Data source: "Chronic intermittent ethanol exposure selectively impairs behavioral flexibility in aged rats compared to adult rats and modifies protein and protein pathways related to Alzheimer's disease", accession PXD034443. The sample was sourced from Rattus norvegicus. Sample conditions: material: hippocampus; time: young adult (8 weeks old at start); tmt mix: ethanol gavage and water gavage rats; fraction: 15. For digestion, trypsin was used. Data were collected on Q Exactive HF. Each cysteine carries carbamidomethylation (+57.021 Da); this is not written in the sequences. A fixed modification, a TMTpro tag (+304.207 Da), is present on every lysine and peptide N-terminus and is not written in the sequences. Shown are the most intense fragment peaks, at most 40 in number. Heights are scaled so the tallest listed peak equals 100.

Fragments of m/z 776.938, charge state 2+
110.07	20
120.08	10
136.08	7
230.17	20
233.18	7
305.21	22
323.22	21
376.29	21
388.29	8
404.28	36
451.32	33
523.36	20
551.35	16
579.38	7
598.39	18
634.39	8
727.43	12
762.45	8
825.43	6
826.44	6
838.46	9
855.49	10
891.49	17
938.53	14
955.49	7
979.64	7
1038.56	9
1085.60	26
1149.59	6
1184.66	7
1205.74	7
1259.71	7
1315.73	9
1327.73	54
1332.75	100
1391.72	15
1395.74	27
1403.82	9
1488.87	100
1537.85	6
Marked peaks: 451.32 y1+ +K, 598.39 y2+ +F, 727.43 y3+ +E, 855.49 y4+ +Q, 1149.59 y6+ +FM[Oxidation], 404.28 b1+ +V, 551.35 b2+ +F, 826.44 b4+ +M[Oxidation]Q, 955.49 b5+ +E, 838.46 y4-NH3+, 938.53 y5-CH4SO+, 1085.60 y6-CH4SO+, 634.39 b3-CH4SO+, 762.45 b4-CH4SO+, 891.49 b5-CH4SO+, 1038.56 b6-CH4SO+, 376.29 a1+, 523.36 a2+, 120.08 immonium F, 305.21 whole tag
First choice: VFM[Oxidation]QEFK, 0.99
Elemental formula: C60[13C]14H115N11[15N]4O18S
Monoisotopic mass: 1551.8616 Da
Matched intensity: 41%
Cleavages seen: 6 of 6
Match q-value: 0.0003
From protein: Actin-related protein 2/3 complex subunit 2 (Arpc2, P85970)
Order taken from the database: none